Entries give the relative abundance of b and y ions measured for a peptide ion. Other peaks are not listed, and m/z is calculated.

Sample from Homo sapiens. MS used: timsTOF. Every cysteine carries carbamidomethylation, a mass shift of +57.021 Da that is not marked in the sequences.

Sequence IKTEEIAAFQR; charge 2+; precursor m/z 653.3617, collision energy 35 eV
472.277	95 = b4,
521.283	92 = y4,
592.320	100 = y5,
601.319	49 = b5,
705.404	62 = y6,
834.447	74 = y7,
963.489	58 = y8,
1003.546	73 = b9,
1064.537	92 = y9

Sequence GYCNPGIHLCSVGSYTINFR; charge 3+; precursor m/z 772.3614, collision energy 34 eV
381.123	80 = b3,
436.230	32 = y3,
495.166	40 = b4,
549.314	77 = y4,
592.218	42 = b5,
630.268	60 = b11(2+),
650.362	43 = y5,
652.309	84 = y11(2+),
708.851	8 = y12(2+),
762.324	64 = b7,
777.380	68 = y13(2+),
813.425	15 = y6,
833.361	29 = b15(2+),
862.433	65 = y15(2+),
900.457	11 = y7,
910.959	46 = y16(2+),
957.479	100 = y8,
967.981	6 = y17(2+),
1012.467	57 = b9,
1047.996	45 = y18(2+),
1143.579	37 = y10,
1416.694	37 = y12

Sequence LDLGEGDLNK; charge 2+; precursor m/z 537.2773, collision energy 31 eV
374.240	62 = y3,
528.266	100 = b5,
546.288	79 = y5,
585.288	41 = b6,
675.331	31 = y6,
732.352	47 = y7,
845.436	34 = y8,
960.463	53 = y9

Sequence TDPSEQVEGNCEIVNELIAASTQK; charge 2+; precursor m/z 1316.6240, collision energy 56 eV
463.251	100 = y4,
534.288	41 = y5,
605.325	32 = y6,
658.268	33 = b6,
718.409	44 = y7,
757.336	39 = b7,
831.493	24 = y8,
886.379	13 = b8,
960.536	34 = y9,
1173.647	39 = y11,
1558.669	37 = b14

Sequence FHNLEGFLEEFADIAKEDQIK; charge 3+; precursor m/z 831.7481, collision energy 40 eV
260.197	47 = y2,
285.135	64 = b2,
388.255	44 = y3,
399.178	96 = b3,
423.201	44 = b7(2+),
472.774	36 = y8(2+),
503.282	40 = y4,
512.262	49 = b4,
530.288	57 = y9(2+),
544.264	44 = b9(2+),
565.806	51 = y10(2+),
608.785	5 = b10(2+),
632.325	55 = y5,
639.340	37 = y11(2+),
641.304	48 = b5,
682.320	5 = b11(2+),
698.326	33 = b6,
703.862	34 = y12(2+),
717.838	55 = b12(2+),
760.420	99 = y6,
768.383	67 = y13(2+),
775.352	55 = b13(2+),
824.925	44 = y14(2+),
831.457	100 = y7,
831.894	36 = b14(2+),
845.394	25 = b7,
898.459	61 = y15(2+),
926.970	36 = y16(2+),
944.541	28 = y8,
958.478	28 = b8,
991.491	30 = y17(2+),
1048.033	34 = y18(2+),
1053.494	39 = b18(2+),
1059.568	19 = y9,
1087.521	24 = b9,
1105.055	27 = y19(2+),
1117.524	44 = b19(2+),
1130.605	26 = y10,
1174.066	22 = b20(2+),
1216.563	35 = b10,
1277.674	19 = y11,
1363.632	41 = b11

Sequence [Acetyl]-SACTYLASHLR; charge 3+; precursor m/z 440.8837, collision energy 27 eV
256.651	50 = y4(2+),
288.203	50 = y2,
292.169	52 = y5(2+),
425.262	91 = y3,
512.294	72 = y4,
583.331	100 = y5,
696.415	50 = y6,
896.382	42 = b8

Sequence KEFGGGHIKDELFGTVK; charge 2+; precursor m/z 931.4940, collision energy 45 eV
405.213	81 = b3,
462.235	56 = b4,
576.278	9 = b6,
664.403	87 = y6,
793.445	9 = y7,
826.421	100 = b8,
908.472	62 = y8,
1036.567	26 = y9,
1198.585	12 = b11,
1311.669	55 = b12

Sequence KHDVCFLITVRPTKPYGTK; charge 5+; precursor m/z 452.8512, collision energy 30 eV
266.161	50 = b2,
283.153	36 = y5(2+),
305.182	25 = y3,
381.188	32 = b3,
480.257	40 = b4,
507.266	67 = b8(2+),
565.298	57 = y5,
573.835	80 = y10(2+),
624.359	68 = y11(2+),
640.287	22 = b5,
680.901	100 = y12(2+),
737.443	48 = y13(2+),
787.356	31 = b6

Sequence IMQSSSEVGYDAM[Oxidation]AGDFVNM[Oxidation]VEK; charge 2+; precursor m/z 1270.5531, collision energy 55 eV
375.224	100 = y3,
763.329	76 = b7,
862.398	33 = b8,
919.419	44 = b9,
1678.709	48 = y15

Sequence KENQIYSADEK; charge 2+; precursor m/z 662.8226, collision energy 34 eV
258.145	58 = b2,
276.155	76 = y2,
500.246	70 = b4,
549.251	56 = y5,
613.330	59 = b5,
712.315	100 = y6,
776.394	18 = b6,
825.399	20 = y7,
934.463	27 = b8,
953.457	59 = y8,
1049.490	48 = b9,
1067.500	68 = y9

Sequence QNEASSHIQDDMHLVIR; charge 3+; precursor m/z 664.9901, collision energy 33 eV
319.211	34 = y5(2+),
372.151	34 = b3,
384.731	24 = y6(2+),
387.271	58 = y3,
500.355	12 = y4,
563.787	23 = y9(2+),
620.329	38 = y10(2+),
637.414	25 = y5,
688.859	50 = y11(2+),
732.375	69 = y12(2+),
768.455	21 = y6,
775.891	100 = y13(2+),
811.409	29 = y14(2+),
853.384	11 = b15(2+),
867.396	47 = b8,
875.931	32 = y15(2+),
883.482	41 = y7,
932.952	76 = y16(2+),
998.509	23 = y8,
1126.567	42 = y9,
1225.508	43 = b11,
1239.651	21 = y10,
1376.710	11 = y11

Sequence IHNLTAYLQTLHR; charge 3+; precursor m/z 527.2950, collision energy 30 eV
251.150	20 = b2,
312.178	100 = y2,
365.193	51 = b3,
425.262	28 = y3,
478.277	28 = b4,
526.310	15 = y4,
551.804	38 = y9(2+),
579.325	39 = b5,
608.346	37 = y10(2+),
650.362	14 = b6,
654.368	65 = y5,
767.452	25 = y6,
813.425	15 = b7,
930.516	10 = y7,
1001.553	28 = y8,
1054.568	22 = b9

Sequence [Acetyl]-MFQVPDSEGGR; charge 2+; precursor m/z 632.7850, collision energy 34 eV
289.162	17 = y3,
321.127	14 = b2,
418.204	7 = y4,
449.185	26 = b3,
505.237	5 = y5,
548.254	12 = b4,
620.263	9 = y6,
717.316	100 = y7,
760.333	10 = b6,
816.385	30 = y8,
944.443	11 = y9,
1090.451	12 = b10,
1091.512	12 = y10

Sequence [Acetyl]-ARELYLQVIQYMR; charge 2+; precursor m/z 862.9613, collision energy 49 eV
469.223	4 = y3,
512.283	14 = b4,
597.281	100 = y4,
710.365	54 = y5,
788.430	8 = b6,
809.434	14 = y6,
916.489	17 = b7,
1015.557	8 = b8,
1128.641	11 = b9